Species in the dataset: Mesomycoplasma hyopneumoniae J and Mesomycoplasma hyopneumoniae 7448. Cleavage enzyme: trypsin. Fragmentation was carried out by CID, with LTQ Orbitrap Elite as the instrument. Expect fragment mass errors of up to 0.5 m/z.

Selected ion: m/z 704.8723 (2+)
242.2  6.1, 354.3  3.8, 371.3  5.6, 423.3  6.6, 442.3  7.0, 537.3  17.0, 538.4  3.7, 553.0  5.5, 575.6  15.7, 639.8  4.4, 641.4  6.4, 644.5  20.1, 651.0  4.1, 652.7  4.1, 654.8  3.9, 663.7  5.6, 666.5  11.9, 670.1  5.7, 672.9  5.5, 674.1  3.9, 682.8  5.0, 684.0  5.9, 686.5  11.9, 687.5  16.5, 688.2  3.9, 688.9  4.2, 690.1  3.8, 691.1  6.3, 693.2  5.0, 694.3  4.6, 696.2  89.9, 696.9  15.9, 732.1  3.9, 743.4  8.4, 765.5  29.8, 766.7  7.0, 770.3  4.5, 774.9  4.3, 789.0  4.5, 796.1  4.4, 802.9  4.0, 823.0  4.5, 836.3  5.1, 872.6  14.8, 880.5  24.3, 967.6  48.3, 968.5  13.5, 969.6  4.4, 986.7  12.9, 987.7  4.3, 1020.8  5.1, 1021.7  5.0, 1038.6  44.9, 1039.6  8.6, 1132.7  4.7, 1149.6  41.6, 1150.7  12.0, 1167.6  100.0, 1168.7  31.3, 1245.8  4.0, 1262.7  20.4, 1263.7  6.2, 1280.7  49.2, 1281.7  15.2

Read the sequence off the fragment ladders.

With a charge of 2+, the precursor at m/z 704.8723 amounts to 1407.730 Da as a neutral molecule.

y series (read from the C-terminus; start 19.018, water plus a proton):
y? 423.3: +404.3 = a gap of unknown composition
y? 537.3: +114.0 = N
y? 666.5: +129.2 = E
y? 765.5: +99.0 = V
y? 880.5: +115.0 = D
y? 967.6: +87.1 = S
y? 1038.6: +71.0 = A
y? 1167.6: +129.0 = E
y? 1280.7: +113.1 = L/I
Intact peptide (MH+) less the final y ion: 128.0 = K/Q

From a start of one proton (1.007), the b ions read from the N-terminal end:
b? 371.3: +370.3 = a gap of unknown composition
b? 442.3: +71.0 = A
b? 644.5: +202.2 = perhaps A + M, or C + V, or D + S, or T + T (order unknown)
b? 743.4: +98.9 = V
b? 872.6: +129.2 = E
b? 986.7: +114.1 = N
b? 1149.6: +162.9 = Y
b? 1262.7: +113.1 = L/I
Spacing between the final b ion and MH+ minus water: 128.0 = K/Q

Peptide: KIEASDVENYIK | calculated mass: 1407.725 Da. The ladders do not distinguish L from I or K from Q.

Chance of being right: 0.99
Annotation:
423.3: y(3)
537.3: y(4)
666.5: y(5)
765.5: y(6)
880.5: y(7)
967.6: y(8)
1038.6: y(9)
1167.6: y(10)
1280.7: y(11)
371.3: b(3)
442.3: b(4)
644.5: b(6)
743.4: b(7)
872.6: b(8)
986.7: b(9)
1149.6: b(10)
1262.7: b(11)
354.3: b(3)-NH3
1132.7: b(10)-NH3
1245.8: b(11)-NH3
575.6: b(10) 2+ or y(10)-H2O 2+
696.2: p-H2O 2+
538.4: y(4) iso1
766.7: y(6) iso1
987.7: b(9) iso1
1039.6: y(9) iso1
1150.7: b(10) iso1
1168.7: y(10) iso1
1281.7: y(11) iso1